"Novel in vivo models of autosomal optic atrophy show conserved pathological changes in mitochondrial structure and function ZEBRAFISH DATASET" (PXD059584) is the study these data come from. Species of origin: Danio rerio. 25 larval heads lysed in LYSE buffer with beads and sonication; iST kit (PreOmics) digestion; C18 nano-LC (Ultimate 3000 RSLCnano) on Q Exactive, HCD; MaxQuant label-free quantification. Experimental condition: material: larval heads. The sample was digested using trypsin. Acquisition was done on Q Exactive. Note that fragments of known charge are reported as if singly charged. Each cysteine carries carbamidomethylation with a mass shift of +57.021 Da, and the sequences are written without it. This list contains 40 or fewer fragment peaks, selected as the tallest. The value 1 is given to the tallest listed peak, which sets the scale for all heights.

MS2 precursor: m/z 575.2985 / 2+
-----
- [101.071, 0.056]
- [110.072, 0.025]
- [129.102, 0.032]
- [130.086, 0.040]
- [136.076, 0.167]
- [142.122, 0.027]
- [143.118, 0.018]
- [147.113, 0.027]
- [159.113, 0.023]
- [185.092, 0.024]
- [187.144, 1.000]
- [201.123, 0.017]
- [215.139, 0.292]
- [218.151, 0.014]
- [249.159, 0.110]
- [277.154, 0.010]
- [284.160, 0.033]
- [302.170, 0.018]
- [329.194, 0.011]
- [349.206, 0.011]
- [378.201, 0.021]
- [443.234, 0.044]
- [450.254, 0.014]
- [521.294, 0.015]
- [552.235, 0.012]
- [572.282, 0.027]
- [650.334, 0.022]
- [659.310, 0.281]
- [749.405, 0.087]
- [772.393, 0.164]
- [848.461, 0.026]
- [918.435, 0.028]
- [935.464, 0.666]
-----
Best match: TIYISENGPR
Assignment confidence: 99%
Modified residues: none
Calculated monoisotopic mass: 1148.5826 Da
Explained intensity: 84%
Backbone bonds with an ion: 6 of 9
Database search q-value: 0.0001
From protein: Hyaluronan and proteoglycan link protein 1 (hapln1b, E7FBW8)
Location: 31-40
Neutral mass: 1148.582 Da
Residues whose order the peaks leave open: T1-I2, G8-R10
Peak identities: 136.076 -> imm. Y | 187.144 -> a2 | 201.123 -> internal IS | 215.139 -> b2 | 249.159 -> internal IY-CO | 277.154 -> internal IY | 329.194 -> y3 | 378.201 -> b3 | 443.234 -> y4 | 572.282 -> y5 | 659.310 -> y6 | 772.393 -> y7 | 918.435 -> y8-NH3 | 935.464 -> y8